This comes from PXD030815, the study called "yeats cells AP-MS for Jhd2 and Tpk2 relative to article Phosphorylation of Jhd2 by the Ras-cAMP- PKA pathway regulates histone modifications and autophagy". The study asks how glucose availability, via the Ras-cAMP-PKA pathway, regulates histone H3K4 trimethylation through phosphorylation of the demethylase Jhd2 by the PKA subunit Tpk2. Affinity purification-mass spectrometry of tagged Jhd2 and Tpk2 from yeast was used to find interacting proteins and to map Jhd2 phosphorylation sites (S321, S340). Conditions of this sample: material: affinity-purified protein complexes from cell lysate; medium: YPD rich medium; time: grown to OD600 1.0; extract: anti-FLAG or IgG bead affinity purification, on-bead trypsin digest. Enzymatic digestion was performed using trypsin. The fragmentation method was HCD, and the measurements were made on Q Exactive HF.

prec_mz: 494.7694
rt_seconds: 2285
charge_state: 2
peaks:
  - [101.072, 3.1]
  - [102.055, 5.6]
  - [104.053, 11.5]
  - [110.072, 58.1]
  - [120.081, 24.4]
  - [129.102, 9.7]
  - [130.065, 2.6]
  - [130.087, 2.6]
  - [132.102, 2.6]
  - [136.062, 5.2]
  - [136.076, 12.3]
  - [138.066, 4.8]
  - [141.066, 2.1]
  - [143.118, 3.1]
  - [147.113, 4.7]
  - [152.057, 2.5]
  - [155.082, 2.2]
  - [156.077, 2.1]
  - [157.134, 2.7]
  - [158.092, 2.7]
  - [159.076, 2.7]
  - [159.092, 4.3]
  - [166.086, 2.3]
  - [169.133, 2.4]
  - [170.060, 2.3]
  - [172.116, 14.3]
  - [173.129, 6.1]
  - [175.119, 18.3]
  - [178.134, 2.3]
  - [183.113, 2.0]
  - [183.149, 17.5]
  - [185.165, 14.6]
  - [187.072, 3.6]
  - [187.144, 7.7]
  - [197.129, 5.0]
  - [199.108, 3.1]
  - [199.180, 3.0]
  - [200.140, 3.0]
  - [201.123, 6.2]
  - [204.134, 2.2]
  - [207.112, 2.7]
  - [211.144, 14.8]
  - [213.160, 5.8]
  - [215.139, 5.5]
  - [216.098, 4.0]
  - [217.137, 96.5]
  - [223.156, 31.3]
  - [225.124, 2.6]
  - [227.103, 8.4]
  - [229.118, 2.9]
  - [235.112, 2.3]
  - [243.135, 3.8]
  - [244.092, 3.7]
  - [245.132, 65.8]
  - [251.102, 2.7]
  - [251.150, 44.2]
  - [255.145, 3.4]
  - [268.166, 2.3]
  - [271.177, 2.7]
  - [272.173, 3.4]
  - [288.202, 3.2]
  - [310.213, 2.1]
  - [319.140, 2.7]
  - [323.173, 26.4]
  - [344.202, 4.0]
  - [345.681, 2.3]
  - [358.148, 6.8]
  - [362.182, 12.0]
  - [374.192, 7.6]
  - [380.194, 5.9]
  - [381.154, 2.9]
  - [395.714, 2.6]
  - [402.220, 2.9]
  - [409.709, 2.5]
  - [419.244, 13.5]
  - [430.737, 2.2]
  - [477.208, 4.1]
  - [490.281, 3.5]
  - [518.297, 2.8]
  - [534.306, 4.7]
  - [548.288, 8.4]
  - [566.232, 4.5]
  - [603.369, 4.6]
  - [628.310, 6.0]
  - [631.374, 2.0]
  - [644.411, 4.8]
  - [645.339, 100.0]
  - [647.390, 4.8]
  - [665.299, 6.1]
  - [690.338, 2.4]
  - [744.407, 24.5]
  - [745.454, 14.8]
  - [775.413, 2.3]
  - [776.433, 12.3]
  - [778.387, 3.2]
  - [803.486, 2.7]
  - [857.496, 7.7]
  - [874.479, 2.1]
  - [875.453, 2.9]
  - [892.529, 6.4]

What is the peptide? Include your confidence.
1. MLVPEMLR (0.99)

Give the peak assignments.
102.055: imm E, 104.053: imm M, 158.092: y1-NH3, 169.133: internal VP-CO, 175.119: y1, 185.165: internal LV-CO, 197.129: internal VP, 199.108: internal PE-CO, 213.160: internal LV, 217.137: a2, 227.103: internal PE, 245.132: b2, 271.177: y2-NH3, 288.202: y2, 310.213: internal LVP, 323.173: y5++, 344.202: b3, 402.220: y3-NH3, 419.244: y3, 548.288: y4, 628.310: y5-NH3, 645.339: y5, 744.407: y6, 857.496: y7

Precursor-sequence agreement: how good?
The computed m/z is 494.7695; the error is therefore -0.3 ppm.